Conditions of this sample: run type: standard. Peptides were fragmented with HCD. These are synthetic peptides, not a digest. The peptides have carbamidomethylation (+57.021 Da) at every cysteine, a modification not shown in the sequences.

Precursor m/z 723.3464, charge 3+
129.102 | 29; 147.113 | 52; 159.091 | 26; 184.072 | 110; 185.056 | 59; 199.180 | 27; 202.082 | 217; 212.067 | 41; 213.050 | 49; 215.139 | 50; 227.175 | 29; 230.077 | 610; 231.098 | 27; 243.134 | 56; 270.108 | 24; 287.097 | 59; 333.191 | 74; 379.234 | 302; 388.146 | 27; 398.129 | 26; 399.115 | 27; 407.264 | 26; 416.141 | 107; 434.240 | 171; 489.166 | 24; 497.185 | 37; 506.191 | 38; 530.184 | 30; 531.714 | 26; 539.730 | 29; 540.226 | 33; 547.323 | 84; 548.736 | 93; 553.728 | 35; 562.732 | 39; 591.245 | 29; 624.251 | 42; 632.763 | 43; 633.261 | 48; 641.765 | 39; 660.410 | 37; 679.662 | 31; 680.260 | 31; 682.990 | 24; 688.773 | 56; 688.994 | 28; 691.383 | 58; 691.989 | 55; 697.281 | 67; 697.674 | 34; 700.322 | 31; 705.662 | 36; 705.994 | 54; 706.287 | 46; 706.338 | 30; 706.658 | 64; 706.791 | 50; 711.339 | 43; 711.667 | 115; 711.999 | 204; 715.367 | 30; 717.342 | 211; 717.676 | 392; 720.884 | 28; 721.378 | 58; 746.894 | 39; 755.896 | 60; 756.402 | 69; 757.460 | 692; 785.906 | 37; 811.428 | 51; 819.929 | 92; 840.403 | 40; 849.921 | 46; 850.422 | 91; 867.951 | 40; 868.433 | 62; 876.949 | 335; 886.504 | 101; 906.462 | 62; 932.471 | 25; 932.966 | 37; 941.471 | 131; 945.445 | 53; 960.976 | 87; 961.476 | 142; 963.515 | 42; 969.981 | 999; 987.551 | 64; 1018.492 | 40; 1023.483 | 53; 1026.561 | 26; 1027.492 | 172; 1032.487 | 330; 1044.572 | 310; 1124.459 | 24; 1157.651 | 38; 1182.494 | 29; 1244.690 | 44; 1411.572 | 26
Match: NDGENQEHSLGTEPIITWK [very strong, 99%]
Modifications: none; Formula: C93H142N26O34; Share of listed intensity explained: 75%; Order not fixed by the main ion series: none
Ion assignments: [(147.113, "y1 +K"), (333.191, "y2 +W"), (434.240, "y3 +T"), (547.323, "y4 +I"), (660.410, "y5 +I"), (757.460, "y6 +P"), (379.234, "y6(2+)"), (886.504, "y7 +E"), (987.551, "y8 +T"), (1044.572, "y9 +G"), (1157.651, "y10 +L"), (1244.690, "y11 +S"), (691.383, "y12(2+) +H"), (755.896, "y13(2+) +E"), (819.929, "y14(2+) +Q"), (876.949, "y15(2+) +N"), (941.471, "y16(2+) +E"), (969.981, "y17(2+) +G"), (1027.492, "y18(2+) +D"), (230.077, "b2 +ND"), (287.097, "b3 +G"), (416.141, "b4 +E"), (530.184, "b5 +N"), (506.191, "b9(2+)"), (1124.459, "b10 +L"), (562.732, "b10(2+)"), (591.245, "b11(2+) +G"), (641.765, "b12(2+) +T"), (1411.572, "b13 +E"), (706.287, "b13(2+)"), (129.102, "y1-18"), (1026.561, "y9-18"), (746.894, "y13-18(2+)"), (867.951, "y15-18(2+)"), (868.433, "y15-17(2+)"), (932.471, "y16-18(2+)"), (960.976, "y17-18(2+)"), (961.476, "y17-17(2+)"), (1018.492, "y18-18(2+)"), (212.067, "b2-18"), (213.050, "b2-17"), (398.129, "b4-18"), (399.115, "b4-17"), (497.185, "b9-18(2+)"), (553.728, "b10-18(2+)"), (632.763, "b12-18(2+)"), (697.281, "b13-18(2+)"), (202.082, "a2"), (388.146, "a4"), (717.342, "parent-18(3+)"), (717.676, "parent-17(3+)"), (199.180, "II-28 internal"), (215.139, "IT internal"), (227.175, "II internal"), (231.098, "TE internal"), (159.091, "immonium W"), (633.261, "b12-18(2+) M+1"), (706.791, "b13(2+) M+1"), (756.402, "y13(2+) M+1"), (932.966, "y16-18(2+) M+1")]